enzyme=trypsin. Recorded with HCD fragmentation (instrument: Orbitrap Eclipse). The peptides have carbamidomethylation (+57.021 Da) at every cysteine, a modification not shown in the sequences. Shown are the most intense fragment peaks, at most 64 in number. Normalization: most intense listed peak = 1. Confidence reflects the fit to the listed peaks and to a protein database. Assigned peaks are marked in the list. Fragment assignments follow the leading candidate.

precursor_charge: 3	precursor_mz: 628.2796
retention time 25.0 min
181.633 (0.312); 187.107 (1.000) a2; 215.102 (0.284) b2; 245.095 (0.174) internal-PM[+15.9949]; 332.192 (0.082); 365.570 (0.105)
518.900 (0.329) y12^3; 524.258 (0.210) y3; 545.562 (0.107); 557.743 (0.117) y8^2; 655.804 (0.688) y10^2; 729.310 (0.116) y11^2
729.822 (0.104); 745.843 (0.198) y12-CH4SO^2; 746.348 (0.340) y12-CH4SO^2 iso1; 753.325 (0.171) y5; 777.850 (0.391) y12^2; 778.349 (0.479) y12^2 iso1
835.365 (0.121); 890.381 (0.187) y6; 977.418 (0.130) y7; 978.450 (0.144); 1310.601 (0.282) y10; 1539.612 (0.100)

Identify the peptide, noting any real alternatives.
  DVNPM[+15.9949]PVHSHNDYWR (confidence 0.99)